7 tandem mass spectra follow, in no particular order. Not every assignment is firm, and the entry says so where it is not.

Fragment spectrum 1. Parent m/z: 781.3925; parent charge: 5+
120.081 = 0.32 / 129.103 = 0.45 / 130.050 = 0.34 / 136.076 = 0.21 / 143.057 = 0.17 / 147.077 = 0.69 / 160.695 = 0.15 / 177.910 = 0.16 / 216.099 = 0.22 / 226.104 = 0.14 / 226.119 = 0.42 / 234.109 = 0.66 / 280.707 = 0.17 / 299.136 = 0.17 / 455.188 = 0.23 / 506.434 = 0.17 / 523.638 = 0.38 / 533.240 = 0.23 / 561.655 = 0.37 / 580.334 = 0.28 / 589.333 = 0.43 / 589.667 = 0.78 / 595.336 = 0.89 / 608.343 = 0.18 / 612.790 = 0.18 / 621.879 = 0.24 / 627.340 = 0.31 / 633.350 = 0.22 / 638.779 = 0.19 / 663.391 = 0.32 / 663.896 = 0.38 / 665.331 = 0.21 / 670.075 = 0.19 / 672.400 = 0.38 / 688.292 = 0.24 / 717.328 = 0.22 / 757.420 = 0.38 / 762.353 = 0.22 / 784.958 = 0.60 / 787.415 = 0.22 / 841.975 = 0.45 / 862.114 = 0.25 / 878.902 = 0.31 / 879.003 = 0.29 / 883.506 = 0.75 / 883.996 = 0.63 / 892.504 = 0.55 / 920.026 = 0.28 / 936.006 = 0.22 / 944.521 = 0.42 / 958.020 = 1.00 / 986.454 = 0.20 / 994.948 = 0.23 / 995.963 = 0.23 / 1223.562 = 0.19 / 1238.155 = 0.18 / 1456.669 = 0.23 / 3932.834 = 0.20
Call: DRKVAKRQLFTPQNTMPSNFSPVQKDNSPNNESQ - fairly high, 90%
Elemental formula: C165H264N52O56S; Protein: m7GpppN-mRNA hydrolase (LOC113493800, A0A7E5VH31); Species: Trichoplusia ni; Precursor neutral mass: 3901.926 Da
Matched peaks:
120.081 = 0.32 imm F / 129.103 = 0.45 unknown / 130.050 = 0.34 y1-NH3+ / 136.076 = 0.21 unknown / 143.057 = 0.17 unknown / 147.077 = 0.69 y1+ / 160.695 = 0.15 unknown / 177.910 = 0.16 unknown / 216.099 = 0.22 y2-H2O+ / 226.104 = 0.14 unknown / 226.119 = 0.42 internal PQ / 234.109 = 0.66 y2+ / 280.707 = 0.17 unknown / 299.136 = 0.17 internal PSN / 455.188 = 0.23 internal PNNE / 506.434 = 0.17 unknown / 523.638 = 0.38 b13+++ / 533.240 = 0.23 internal PSNFS / 561.655 = 0.37 b14+++ / 580.334 = 0.28 unknown / 589.333 = 0.43 unknown / 589.667 = 0.78 unknown / 595.336 = 0.89 b15+++ / 608.343 = 0.18 unknown / 612.790 = 0.18 unknown / 621.879 = 0.24 b10++ / 627.340 = 0.31 unknown / 633.350 = 0.22 unknown / 638.779 = 0.19 unknown / 663.391 = 0.32 b11-H2O++ / 663.896 = 0.38 b11-H2O++ 13C / 665.331 = 0.21 unknown / 670.075 = 0.19 unknown / 672.400 = 0.38 b11++ / 688.292 = 0.24 y6+ / 717.328 = 0.22 unknown / 757.420 = 0.38 unknown / 762.353 = 0.22 unknown / 784.958 = 0.60 b13++ / 787.415 = 0.22 b20+++ / 841.975 = 0.45 b14++ / 862.114 = 0.25 unknown / 878.902 = 0.31 unknown / 879.003 = 0.29 unknown / 883.506 = 0.75 b15-H2O++ / 883.996 = 0.63 b15-NH3++ / 892.504 = 0.55 b15++ / 920.026 = 0.28 unknown / 936.006 = 0.22 unknown / 944.521 = 0.42 unknown / 958.020 = 1.00 b16++ / 986.454 = 0.20 unknown / 994.948 = 0.23 y18++ / 995.963 = 0.23 unknown / 1223.562 = 0.19 unknown / 1238.155 = 0.18 unknown / 1456.669 = 0.23 y13+ / 3932.834 = 0.20 unknown

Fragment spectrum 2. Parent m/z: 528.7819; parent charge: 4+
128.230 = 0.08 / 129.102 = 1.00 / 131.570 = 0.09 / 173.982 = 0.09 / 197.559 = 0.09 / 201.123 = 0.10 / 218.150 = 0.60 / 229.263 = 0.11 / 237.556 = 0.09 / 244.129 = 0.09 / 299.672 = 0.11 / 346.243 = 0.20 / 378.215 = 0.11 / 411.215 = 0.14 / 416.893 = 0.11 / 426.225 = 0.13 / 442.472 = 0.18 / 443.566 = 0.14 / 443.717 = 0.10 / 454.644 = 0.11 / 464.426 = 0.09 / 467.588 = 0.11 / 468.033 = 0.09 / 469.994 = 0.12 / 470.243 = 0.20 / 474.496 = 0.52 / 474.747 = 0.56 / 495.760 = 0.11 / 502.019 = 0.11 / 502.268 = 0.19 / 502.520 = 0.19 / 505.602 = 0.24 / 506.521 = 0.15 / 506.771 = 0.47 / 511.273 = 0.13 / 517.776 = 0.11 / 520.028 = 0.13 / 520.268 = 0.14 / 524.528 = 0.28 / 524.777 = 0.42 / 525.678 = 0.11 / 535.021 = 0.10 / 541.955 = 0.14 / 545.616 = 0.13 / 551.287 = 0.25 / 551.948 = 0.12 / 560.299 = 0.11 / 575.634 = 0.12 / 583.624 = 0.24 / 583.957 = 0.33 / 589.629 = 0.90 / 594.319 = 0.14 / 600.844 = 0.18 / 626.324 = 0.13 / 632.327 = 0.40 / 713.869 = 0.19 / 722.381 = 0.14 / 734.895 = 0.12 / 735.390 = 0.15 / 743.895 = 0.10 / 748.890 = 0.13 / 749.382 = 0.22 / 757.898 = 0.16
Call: DRSAYRRAPTTPAAHDKKA - fairly high, 90%
Elemental formula: C89H146N32O28; Protein: 40S ribosomal protein S10 (LOC113508227, A0A7E5X3M5); Species: Trichoplusia ni; Precursor neutral mass: 2111.098 Da
Matched peaks:
128.230 = 0.08 unknown / 129.102 = 1.00 unknown / 131.570 = 0.09 unknown / 173.982 = 0.09 unknown / 197.559 = 0.09 unknown / 201.123 = 0.10 y2-NH3+ / 218.150 = 0.60 y2+ / 229.263 = 0.11 unknown / 237.556 = 0.09 unknown / 244.129 = 0.09 unknown / 299.672 = 0.11 y5++ / 346.243 = 0.20 y3+ / 378.215 = 0.11 unknown / 411.215 = 0.14 unknown / 416.893 = 0.11 unknown / 426.225 = 0.13 unknown / 442.472 = 0.18 unknown / 443.566 = 0.14 unknown / 443.717 = 0.10 unknown / 454.644 = 0.11 unknown / 464.426 = 0.09 unknown / 467.588 = 0.11 unknown / 468.033 = 0.09 unknown / 469.994 = 0.12 unknown / 470.243 = 0.20 unknown / 474.496 = 0.52 unknown / 474.747 = 0.56 unknown / 495.760 = 0.11 unknown / 502.019 = 0.11 unknown / 502.268 = 0.19 unknown / 502.520 = 0.19 unknown / 505.602 = 0.24 b14+++ / 506.521 = 0.15 unknown / 506.771 = 0.47 unknown / 511.273 = 0.13 y10-H2O++ / 517.776 = 0.11 unknown / 520.028 = 0.13 unknown / 520.268 = 0.14 unknown / 524.528 = 0.28 parent-NH3++++ / 524.777 = 0.42 parent-NH3++++ 13C / 525.678 = 0.11 unknown / 535.021 = 0.10 unknown / 541.955 = 0.14 unknown / 545.616 = 0.13 unknown / 551.287 = 0.25 b15+++ / 551.948 = 0.12 unknown / 560.299 = 0.11 y11-NH3++ / 575.634 = 0.12 unknown / 583.624 = 0.24 unknown / 583.957 = 0.33 unknown / 589.629 = 0.90 b16+++ / 594.319 = 0.14 unknown / 600.844 = 0.18 unknown / 626.324 = 0.13 unknown / 632.327 = 0.40 b17+++ / 713.869 = 0.19 b13-NH3++ / 722.381 = 0.14 b13++ / 734.895 = 0.12 unknown / 735.390 = 0.15 unknown / 743.895 = 0.10 unknown / 748.890 = 0.13 b14-H2O++ / 749.382 = 0.22 b6+ / 757.898 = 0.16 b14++

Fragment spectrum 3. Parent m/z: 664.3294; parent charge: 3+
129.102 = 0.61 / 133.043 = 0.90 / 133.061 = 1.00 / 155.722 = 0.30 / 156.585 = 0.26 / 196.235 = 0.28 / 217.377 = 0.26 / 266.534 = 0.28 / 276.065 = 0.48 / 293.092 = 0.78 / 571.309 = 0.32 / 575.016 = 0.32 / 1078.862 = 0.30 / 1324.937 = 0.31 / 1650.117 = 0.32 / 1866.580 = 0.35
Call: (ac)-ADTKLSKINQNIC(cam)GLC(cam)N - low, 60%; other - low, 40%
Precursor neutral mass: 1989.966 Da
Matched peaks:
129.102 = 0.61 unknown / 133.043 = 0.90 imm C(cam) / 133.061 = 1.00 y1+ / 155.722 = 0.30 unknown / 156.585 = 0.26 unknown / 196.235 = 0.28 unknown / 217.377 = 0.26 unknown / 266.534 = 0.28 unknown / 276.065 = 0.48 y2-NH3+ / 293.092 = 0.78 y2+ / 571.309 = 0.32 b5+ / 575.016 = 0.32 unknown / 1078.862 = 0.30 unknown / 1324.937 = 0.31 unknown / 1650.117 = 0.32 unknown / 1866.580 = 0.35 unknown

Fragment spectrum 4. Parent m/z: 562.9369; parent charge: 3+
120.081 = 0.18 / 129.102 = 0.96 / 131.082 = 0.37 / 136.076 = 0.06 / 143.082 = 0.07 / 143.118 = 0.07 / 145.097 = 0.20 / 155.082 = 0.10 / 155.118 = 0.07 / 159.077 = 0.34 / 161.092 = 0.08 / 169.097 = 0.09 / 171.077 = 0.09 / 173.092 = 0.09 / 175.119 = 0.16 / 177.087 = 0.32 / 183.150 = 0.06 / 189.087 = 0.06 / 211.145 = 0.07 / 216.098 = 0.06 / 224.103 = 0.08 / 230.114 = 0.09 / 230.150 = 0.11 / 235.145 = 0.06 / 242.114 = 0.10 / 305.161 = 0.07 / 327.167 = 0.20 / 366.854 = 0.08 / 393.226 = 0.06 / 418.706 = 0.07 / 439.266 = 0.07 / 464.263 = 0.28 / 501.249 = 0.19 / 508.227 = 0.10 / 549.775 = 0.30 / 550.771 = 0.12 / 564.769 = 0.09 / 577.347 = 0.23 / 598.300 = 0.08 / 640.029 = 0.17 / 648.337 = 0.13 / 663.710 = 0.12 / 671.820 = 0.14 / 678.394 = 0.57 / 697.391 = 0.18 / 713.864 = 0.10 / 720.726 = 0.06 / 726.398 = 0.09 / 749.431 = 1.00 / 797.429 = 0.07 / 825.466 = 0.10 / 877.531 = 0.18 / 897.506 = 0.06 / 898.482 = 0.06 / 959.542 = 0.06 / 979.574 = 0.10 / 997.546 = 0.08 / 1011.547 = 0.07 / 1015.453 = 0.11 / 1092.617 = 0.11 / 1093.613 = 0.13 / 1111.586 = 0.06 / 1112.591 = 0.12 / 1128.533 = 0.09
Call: DDKVHTDFGIVDPATG - fairly high, 90%
Elemental formula: C73H111N19O27; Protein: Protein 4.1 homolog isoform X1 (LOC113494423, A0A7E5VJS5); Species: Trichoplusia ni; Precursor neutral mass: 1685.789 Da
Matched peaks:
120.081 = 0.18 imm F / 129.102 = 0.96 unknown / 131.082 = 0.37 unknown / 136.076 = 0.06 unknown / 143.082 = 0.07 unknown / 143.118 = 0.07 unknown / 145.097 = 0.20 unknown / 155.082 = 0.10 unknown / 155.118 = 0.07 unknown / 159.077 = 0.34 y2-H2O+ / 161.092 = 0.08 unknown / 169.097 = 0.09 unknown / 171.077 = 0.09 b3-H2O++ / 173.092 = 0.09 unknown / 175.119 = 0.16 unknown / 177.087 = 0.32 y2+ / 183.150 = 0.06 unknown / 189.087 = 0.06 unknown / 211.145 = 0.07 unknown / 216.098 = 0.06 unknown / 224.103 = 0.08 unknown / 230.114 = 0.09 y3-H2O+ / 230.150 = 0.11 unknown / 235.145 = 0.06 unknown / 242.114 = 0.10 unknown / 305.161 = 0.07 unknown / 327.167 = 0.20 y4-H2O+ / 366.854 = 0.08 unknown / 393.226 = 0.06 unknown / 418.706 = 0.07 unknown / 439.266 = 0.07 unknown / 464.263 = 0.28 unknown / 501.249 = 0.19 unknown / 508.227 = 0.10 b9++ / 549.775 = 0.30 unknown / 550.771 = 0.12 unknown / 564.769 = 0.09 b10++ / 577.347 = 0.23 unknown / 598.300 = 0.08 unknown / 640.029 = 0.17 unknown / 648.337 = 0.13 unknown / 663.710 = 0.12 unknown / 671.820 = 0.14 b12++ / 678.394 = 0.57 unknown / 697.391 = 0.18 unknown / 713.864 = 0.10 unknown / 720.726 = 0.06 unknown / 726.398 = 0.09 unknown / 749.431 = 1.00 unknown / 797.429 = 0.07 unknown / 825.466 = 0.10 unknown / 877.531 = 0.18 unknown / 897.506 = 0.06 unknown / 898.482 = 0.06 unknown / 959.542 = 0.06 unknown / 979.574 = 0.10 unknown / 997.546 = 0.08 unknown / 1011.547 = 0.07 unknown / 1015.453 = 0.11 b9+ / 1092.617 = 0.11 unknown / 1093.613 = 0.13 unknown / 1111.586 = 0.06 unknown / 1112.591 = 0.12 unknown / 1128.533 = 0.09 b10+

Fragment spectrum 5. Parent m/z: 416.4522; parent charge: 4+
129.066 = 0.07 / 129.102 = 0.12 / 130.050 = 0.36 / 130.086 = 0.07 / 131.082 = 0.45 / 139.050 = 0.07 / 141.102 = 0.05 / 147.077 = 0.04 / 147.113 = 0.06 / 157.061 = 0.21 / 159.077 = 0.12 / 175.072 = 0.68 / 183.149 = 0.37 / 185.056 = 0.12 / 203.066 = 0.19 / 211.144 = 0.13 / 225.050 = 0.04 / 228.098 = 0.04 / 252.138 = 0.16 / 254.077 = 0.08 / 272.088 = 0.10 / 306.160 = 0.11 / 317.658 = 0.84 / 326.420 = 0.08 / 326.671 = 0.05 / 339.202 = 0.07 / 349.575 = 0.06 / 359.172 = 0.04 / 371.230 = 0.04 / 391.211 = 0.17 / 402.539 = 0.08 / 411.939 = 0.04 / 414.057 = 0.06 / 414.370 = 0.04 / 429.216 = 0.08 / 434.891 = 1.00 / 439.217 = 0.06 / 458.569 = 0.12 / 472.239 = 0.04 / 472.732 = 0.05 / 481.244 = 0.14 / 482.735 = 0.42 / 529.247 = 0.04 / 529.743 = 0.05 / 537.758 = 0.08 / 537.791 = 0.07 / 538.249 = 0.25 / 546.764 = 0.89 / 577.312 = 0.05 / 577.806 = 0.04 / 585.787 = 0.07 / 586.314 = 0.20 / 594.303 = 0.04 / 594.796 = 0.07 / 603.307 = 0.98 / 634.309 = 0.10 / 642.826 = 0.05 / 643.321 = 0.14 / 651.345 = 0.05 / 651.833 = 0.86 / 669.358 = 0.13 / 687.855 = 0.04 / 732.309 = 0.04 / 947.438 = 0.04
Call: DSSAPLQSKDGRDRM - high, 99%
Elemental formula: C65H111N23O26S; Protein: Protein PRRC2C-like (LOC113493000, A0A7E5VE28); Species: Trichoplusia ni; Precursor neutral mass: 1661.780 Da
Matched peaks:
129.066 = 0.07 unknown / 129.102 = 0.12 unknown / 130.050 = 0.36 unknown / 130.086 = 0.07 unknown / 131.082 = 0.45 internal SA-CO / 139.050 = 0.07 unknown / 141.102 = 0.05 unknown / 147.077 = 0.04 unknown / 147.113 = 0.06 unknown / 157.061 = 0.21 unknown / 159.077 = 0.12 internal SA / 175.072 = 0.68 a2+ / 183.149 = 0.37 internal PL-CO / 185.056 = 0.12 b2-H2O+ / 203.066 = 0.19 b2+ / 211.144 = 0.13 internal PL / 225.050 = 0.04 unknown / 228.098 = 0.04 unknown / 252.138 = 0.16 unknown / 254.077 = 0.08 unknown / 272.088 = 0.10 b3-H2O+ / 306.160 = 0.11 y2+ / 317.658 = 0.84 y5++ / 326.420 = 0.08 unknown / 326.671 = 0.05 unknown / 339.202 = 0.07 internal PLQ / 349.575 = 0.06 unknown / 359.172 = 0.04 unknown / 371.230 = 0.04 unknown / 391.211 = 0.17 unknown / 402.539 = 0.08 y10+++ / 411.939 = 0.04 unknown / 414.057 = 0.06 unknown / 414.370 = 0.04 unknown / 429.216 = 0.08 unknown / 434.891 = 1.00 y11+++ / 439.217 = 0.06 y7++ / 458.569 = 0.12 y12+++ / 472.239 = 0.04 unknown / 472.732 = 0.05 unknown / 481.244 = 0.14 unknown / 482.735 = 0.42 y8++ / 529.247 = 0.04 unknown / 529.743 = 0.05 unknown / 537.758 = 0.08 y9-H2O++ / 537.791 = 0.07 unknown / 538.249 = 0.25 y9-NH3++ / 546.764 = 0.89 y9++ / 577.312 = 0.05 unknown / 577.806 = 0.04 unknown / 585.787 = 0.07 unknown / 586.314 = 0.20 unknown / 594.303 = 0.04 y10-H2O++ / 594.796 = 0.07 y10-NH3++ / 603.307 = 0.98 y10++ / 634.309 = 0.10 y5+ / 642.826 = 0.05 y11-H2O++ / 643.321 = 0.14 y11-NH3++ / 651.345 = 0.05 unknown / 651.833 = 0.86 y11++ / 669.358 = 0.13 internal PLQSKD / 687.855 = 0.04 unknown / 732.309 = 0.04 y6-NH3+ / 947.438 = 0.04 y8-NH3+

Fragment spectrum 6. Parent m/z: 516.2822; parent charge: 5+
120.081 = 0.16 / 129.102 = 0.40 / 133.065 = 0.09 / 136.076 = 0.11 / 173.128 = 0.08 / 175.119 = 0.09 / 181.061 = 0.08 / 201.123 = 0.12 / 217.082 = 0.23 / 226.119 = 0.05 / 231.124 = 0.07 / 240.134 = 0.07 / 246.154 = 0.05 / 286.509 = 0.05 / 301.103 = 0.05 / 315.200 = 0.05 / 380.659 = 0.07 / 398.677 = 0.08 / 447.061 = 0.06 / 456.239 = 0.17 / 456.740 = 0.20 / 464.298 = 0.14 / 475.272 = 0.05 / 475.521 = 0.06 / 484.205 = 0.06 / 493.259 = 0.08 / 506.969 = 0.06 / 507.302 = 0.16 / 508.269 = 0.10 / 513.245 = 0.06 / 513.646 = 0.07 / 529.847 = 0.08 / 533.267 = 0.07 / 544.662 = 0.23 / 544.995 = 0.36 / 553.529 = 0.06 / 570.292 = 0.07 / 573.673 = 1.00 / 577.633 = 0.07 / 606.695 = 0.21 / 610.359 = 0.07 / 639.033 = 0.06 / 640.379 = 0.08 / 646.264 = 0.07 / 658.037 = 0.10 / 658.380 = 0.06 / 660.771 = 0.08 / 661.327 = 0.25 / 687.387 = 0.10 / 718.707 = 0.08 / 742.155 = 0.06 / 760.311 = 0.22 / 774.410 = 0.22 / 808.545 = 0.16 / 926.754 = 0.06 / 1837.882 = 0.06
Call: DEKESGNVSLLRLPKHLQESARA - fairly high, 90%
Elemental formula: C109H185N35O37; Protein: E3 SUMO-protein ligase RanBP2-like (LOC113492734, A0A7E5VD10); Species: Trichoplusia ni; Precursor neutral mass: 2576.375 Da
Matched peaks:
120.081 = 0.16 unknown / 129.102 = 0.40 unknown / 133.065 = 0.09 unknown / 136.076 = 0.11 unknown / 173.128 = 0.08 internal SL-CO / 175.119 = 0.09 unknown / 181.061 = 0.08 unknown / 201.123 = 0.12 internal SL / 217.082 = 0.23 a2+ / 226.119 = 0.05 unknown / 231.124 = 0.07 unknown / 240.134 = 0.07 unknown / 246.154 = 0.05 y2+ / 286.509 = 0.05 unknown / 301.103 = 0.05 unknown / 315.200 = 0.05 unknown / 380.659 = 0.07 b7++ / 398.677 = 0.08 unknown / 447.061 = 0.06 unknown / 456.239 = 0.17 y8++ / 456.740 = 0.20 unknown / 464.298 = 0.14 unknown / 475.272 = 0.05 unknown / 475.521 = 0.06 unknown / 484.205 = 0.06 b4-H2O+ / 493.259 = 0.08 unknown / 506.969 = 0.06 y13+++ / 507.302 = 0.16 internal KHLQ / 508.269 = 0.10 unknown / 513.245 = 0.06 unknown / 513.646 = 0.07 unknown / 529.847 = 0.08 unknown / 533.267 = 0.07 y5+ / 544.662 = 0.23 y14+++ / 544.995 = 0.36 y14+++ 13C / 553.529 = 0.06 unknown / 570.292 = 0.07 unknown / 573.673 = 1.00 y15+++ / 577.633 = 0.07 unknown / 606.695 = 0.21 y16+++ / 610.359 = 0.07 unknown / 639.033 = 0.06 unknown / 640.379 = 0.08 unknown / 646.264 = 0.07 b6+ / 658.037 = 0.10 unknown / 658.380 = 0.06 unknown / 660.771 = 0.08 unknown / 661.327 = 0.25 y6+ / 687.387 = 0.10 unknown / 718.707 = 0.08 unknown / 742.155 = 0.06 unknown / 760.311 = 0.22 b7+ / 774.410 = 0.22 y7+ / 808.545 = 0.16 unknown / 926.754 = 0.06 unknown / 1837.882 = 0.06 unknown

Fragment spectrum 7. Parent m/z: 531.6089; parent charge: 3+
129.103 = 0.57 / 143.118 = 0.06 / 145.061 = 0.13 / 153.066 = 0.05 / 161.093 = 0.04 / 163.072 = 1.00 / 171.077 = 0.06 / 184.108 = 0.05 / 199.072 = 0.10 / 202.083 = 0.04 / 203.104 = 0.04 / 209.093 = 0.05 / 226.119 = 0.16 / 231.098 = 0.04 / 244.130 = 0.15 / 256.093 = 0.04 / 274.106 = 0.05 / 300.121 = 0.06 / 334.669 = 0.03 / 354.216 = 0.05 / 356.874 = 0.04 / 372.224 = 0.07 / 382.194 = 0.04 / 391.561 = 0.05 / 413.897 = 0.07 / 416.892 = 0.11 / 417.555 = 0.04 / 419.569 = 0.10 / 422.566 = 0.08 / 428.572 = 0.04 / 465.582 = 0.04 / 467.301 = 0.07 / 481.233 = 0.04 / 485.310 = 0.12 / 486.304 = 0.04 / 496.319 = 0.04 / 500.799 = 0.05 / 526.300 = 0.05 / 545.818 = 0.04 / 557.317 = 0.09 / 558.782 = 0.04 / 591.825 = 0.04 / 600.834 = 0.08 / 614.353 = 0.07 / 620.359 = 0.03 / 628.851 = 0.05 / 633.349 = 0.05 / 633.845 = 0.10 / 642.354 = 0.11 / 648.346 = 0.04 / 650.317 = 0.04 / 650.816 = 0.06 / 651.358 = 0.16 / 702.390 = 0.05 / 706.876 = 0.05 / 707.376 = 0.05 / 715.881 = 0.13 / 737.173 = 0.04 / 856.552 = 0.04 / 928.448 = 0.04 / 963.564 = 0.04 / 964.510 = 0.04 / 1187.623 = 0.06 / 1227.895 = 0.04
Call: DKKIESKGLNSTESG - high, 99%
Elemental formula: C65H113N19O27; Protein: PHD and RING finger domain-containing protein 1-like (LOC113500189, A0A7E5W7U6); Species: Trichoplusia ni; Precursor neutral mass: 1591.805 Da
Matched peaks:
129.103 = 0.57 unknown / 143.118 = 0.06 unknown / 145.061 = 0.13 y2-H2O+ / 153.066 = 0.05 unknown / 161.093 = 0.04 unknown / 163.072 = 1.00 y2+ / 171.077 = 0.06 unknown / 184.108 = 0.05 unknown / 199.072 = 0.10 unknown / 202.083 = 0.04 internal NS / 203.104 = 0.04 internal TE-CO / 209.093 = 0.05 unknown / 226.119 = 0.16 b2-H2O+ / 231.098 = 0.04 internal TE / 244.130 = 0.15 b2+ / 256.093 = 0.04 unknown / 274.106 = 0.05 y3-H2O+ / 300.121 = 0.06 unknown / 334.669 = 0.03 unknown / 354.216 = 0.05 b3-H2O+ / 356.874 = 0.04 unknown / 372.224 = 0.07 b3+ / 382.194 = 0.04 unknown / 391.561 = 0.05 unknown / 413.897 = 0.07 unknown / 416.892 = 0.11 unknown / 417.555 = 0.04 unknown / 419.569 = 0.10 unknown / 422.566 = 0.08 unknown / 428.572 = 0.04 unknown / 465.582 = 0.04 unknown / 467.301 = 0.07 b4-H2O+ / 481.233 = 0.04 y10-H2O++ / 485.310 = 0.12 b4+ / 486.304 = 0.04 unknown / 496.319 = 0.04 unknown / 500.799 = 0.05 unknown / 526.300 = 0.05 unknown / 545.818 = 0.04 unknown / 557.317 = 0.09 b10++ / 558.782 = 0.04 unknown / 591.825 = 0.04 b11-H2O++ / 600.834 = 0.08 b11++ / 614.353 = 0.07 b5+ / 620.359 = 0.03 unknown / 628.851 = 0.05 unknown / 633.349 = 0.05 unknown / 633.845 = 0.10 unknown / 642.354 = 0.11 b12-H2O++ / 648.346 = 0.04 unknown / 650.317 = 0.04 unknown / 650.816 = 0.06 unknown / 651.358 = 0.16 b12++ / 702.390 = 0.05 unknown / 706.876 = 0.05 b13-H2O++ / 707.376 = 0.05 b13-H2O++ 13C / 715.881 = 0.13 b13++ / 737.173 = 0.04 unknown / 856.552 = 0.04 unknown / 928.448 = 0.04 unknown / 963.564 = 0.04 unknown / 964.510 = 0.04 unknown / 1187.623 = 0.06 unknown / 1227.895 = 0.04 unknown

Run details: The material is from Trichoplusia ni. The sample: strain: High Five cells; material: purified recombinant human UBR4/KCMF1/CALM1 complex with copurified insect proteins; extract: HisTrap affinity and size-exclusion purification. Proteins were subjected to digestion with Asp-N. The fragmentation method was HCD, and the measurements were made on Orbitrap Exploris 480.